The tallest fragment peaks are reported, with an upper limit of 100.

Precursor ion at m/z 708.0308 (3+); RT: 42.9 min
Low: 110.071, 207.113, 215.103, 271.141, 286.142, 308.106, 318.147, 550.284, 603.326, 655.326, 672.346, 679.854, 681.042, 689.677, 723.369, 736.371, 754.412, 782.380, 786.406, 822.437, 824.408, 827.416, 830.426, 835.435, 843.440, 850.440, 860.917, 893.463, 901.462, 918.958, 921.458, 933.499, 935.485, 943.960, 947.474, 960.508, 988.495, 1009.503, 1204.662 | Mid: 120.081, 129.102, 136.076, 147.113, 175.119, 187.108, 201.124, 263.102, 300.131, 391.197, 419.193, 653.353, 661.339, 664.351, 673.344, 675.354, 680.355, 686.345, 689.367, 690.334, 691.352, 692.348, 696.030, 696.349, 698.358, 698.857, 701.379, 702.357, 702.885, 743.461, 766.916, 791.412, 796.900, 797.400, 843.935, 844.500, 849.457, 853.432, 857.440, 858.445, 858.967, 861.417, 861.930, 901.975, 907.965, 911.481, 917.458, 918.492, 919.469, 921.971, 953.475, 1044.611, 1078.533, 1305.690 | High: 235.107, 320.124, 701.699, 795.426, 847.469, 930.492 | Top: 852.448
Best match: DFGVNGQVTC(+57.02)SLTPRVPFK - 99%
PTMs: carbamidomethylation on C10
Chemical formula: C94H148N26O28S
Mass error: +1.3 ppm
Matched intensity: 54%
Annotated peaks: 852.448 (y15 2+); 930.492 (y17 2+); 320.124 (b3); 235.107 (a2); 795.426 (y14 2+); 129.102 (y1-H2O); 263.102 (b2); 702.885 (y12 2+); 702.357 (precursor-NH3 3+); 743.461 (y6); 120.081 (immonium F); 653.353 (y11 2+); 1305.690 (y11); 843.935 (y15-NH3 2+); 921.971 (y17-NH3 2+); 844.500 (y7); 901.975 (y16 2+); 1044.611 (y9); 300.131 (int(NGQ)); 766.916 (y13 2+); 391.197 (a4); 419.193 (b4); 147.113 (y1); 201.124 (int(VT)); 1204.662 (y10); 988.495 (b18 2+); 271.141 (int(GVN)); 893.463 (y16-NH3 2+); 843.440 (y15-H2O 2+)

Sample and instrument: Recorded for this sample: run type: standard. Fragmentation type: HCD. Origin: chemical peptide synthesis.